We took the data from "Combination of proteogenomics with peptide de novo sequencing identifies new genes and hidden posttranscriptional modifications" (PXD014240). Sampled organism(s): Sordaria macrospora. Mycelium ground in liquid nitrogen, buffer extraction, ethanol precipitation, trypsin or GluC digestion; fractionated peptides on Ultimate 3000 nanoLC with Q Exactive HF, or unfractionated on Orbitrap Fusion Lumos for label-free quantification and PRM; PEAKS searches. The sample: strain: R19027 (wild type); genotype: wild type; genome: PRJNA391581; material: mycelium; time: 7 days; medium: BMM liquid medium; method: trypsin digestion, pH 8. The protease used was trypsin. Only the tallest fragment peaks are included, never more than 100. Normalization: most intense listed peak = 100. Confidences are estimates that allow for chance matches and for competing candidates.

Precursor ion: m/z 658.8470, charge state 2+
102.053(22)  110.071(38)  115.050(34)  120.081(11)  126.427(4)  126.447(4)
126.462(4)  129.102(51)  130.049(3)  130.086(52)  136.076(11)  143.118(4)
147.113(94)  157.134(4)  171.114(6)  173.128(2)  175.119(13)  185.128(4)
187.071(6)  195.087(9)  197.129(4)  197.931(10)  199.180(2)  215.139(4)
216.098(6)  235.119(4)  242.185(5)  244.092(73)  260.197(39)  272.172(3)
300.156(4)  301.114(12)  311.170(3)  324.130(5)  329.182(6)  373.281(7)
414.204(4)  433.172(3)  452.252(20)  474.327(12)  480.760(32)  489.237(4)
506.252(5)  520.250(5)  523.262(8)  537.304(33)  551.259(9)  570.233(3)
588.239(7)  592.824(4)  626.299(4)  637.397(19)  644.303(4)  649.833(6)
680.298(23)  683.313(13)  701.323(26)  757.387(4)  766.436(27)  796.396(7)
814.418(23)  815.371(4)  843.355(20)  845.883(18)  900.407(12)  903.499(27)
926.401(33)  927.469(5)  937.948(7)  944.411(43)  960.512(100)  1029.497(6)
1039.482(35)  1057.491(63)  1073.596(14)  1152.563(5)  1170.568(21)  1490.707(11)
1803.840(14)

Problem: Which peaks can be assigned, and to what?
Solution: 147.113 is y1; 260.197 is y2; 373.281 is y3; 474.327 is y4; 637.397 is y5; 766.436 is y6; 903.499 is y7; 452.252 is y7(2+); 960.512 is y8; 480.760 is y8(2+); 1073.596 is y9; 537.304 is y9(2+); 115.050 is b2; 244.092 is b3; 414.204 is b5; 551.259 is b6; 680.298 is b7; 843.355 is b8; 944.411 is b9; 1057.491 is b10; 1170.568 is b11; 129.102 is y1-18; 130.086 is y1-17; 242.185 is y2-18; 592.824 is y10-18(2+); 926.401 is b9-18; 1039.482 is b10-18; 520.250 is b10-18(2+); 1152.563 is b11-18; 216.098 is a3; 523.262 is a6; 815.371 is a8; 1029.497 is a10; 649.833 is precursor-18(2+); 143.118 is internal IG-28; 171.114 is internal IG; 187.071 is internal GE; 195.087 is internal GH; 197.129 is internal TL-18; 215.139 is internal TL; 300.156 is internal GEI; 324.130 is internal GHE; 110.071 is imm(H); 136.076 is imm(Y)

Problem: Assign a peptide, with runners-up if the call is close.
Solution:
  GGEIGHEYTLIK (near certain)

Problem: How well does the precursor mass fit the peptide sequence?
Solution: Taking 658.8459 as the calculated m/z, the error equals +1.7 ppm.

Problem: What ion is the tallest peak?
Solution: m/z 960.512 is assigned as y8, that is, the last 8 residues (GHEYTLIK), charge 1+.